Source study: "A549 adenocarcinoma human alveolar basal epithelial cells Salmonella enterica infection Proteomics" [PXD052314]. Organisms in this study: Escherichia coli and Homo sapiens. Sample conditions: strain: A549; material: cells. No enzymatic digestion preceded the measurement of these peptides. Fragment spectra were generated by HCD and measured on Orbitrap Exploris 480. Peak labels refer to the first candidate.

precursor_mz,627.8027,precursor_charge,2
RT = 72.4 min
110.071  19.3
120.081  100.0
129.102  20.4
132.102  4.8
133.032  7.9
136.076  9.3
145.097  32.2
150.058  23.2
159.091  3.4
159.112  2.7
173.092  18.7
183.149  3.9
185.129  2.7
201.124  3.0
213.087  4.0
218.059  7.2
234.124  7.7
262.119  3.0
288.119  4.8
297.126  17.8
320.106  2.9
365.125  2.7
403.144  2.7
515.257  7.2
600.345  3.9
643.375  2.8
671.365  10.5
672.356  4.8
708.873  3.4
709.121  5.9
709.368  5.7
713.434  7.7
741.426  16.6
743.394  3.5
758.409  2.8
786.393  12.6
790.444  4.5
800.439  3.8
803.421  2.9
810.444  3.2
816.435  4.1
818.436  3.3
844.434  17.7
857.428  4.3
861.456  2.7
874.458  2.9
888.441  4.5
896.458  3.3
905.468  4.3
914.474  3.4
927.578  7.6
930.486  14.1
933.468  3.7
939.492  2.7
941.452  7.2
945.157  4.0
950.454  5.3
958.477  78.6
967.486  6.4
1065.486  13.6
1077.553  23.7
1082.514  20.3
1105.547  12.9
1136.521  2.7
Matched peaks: 150.058 [y1] | 297.126 [y2] | 967.486 [y8] | 1082.514 [y9] | 173.092 [b2] | 288.119 [b3] | 515.257 [b5] | 741.426 [b7] | 844.434 [b8] | 958.477 [b9] | 1105.547 [b10] | 950.454 [y8-NH3] | 1065.486 [y9-NH3] | 1136.521 [y10-NH3] | 941.452 [b9-NH3] | 145.097 [a2] | 713.434 [a7] | 816.435 [a8] | 930.486 [a9] | 1077.553 [a10] | 218.059 [int(CN)] | 234.124 [int(NF-CO)] | 262.119 [int(NF)] | 365.125 [int(CNF)] | 120.081 [Imm-F]
Leading candidate: TADARLLCNFM
ID confidence: high
Molecular formula: C53H87N15O16S2 | Error: +0.9 ppm | Share of listed intensity explained: 69% | Bond coverage: 7 of 10 | Protein: Proteasome subunit alpha type-1 (PSMA1, P25786) | Protein's organism: Homo sapiens | Measured neutral mass: 1253.591 Da | Order not fixed by the main ion series: T1-A2, A4-R5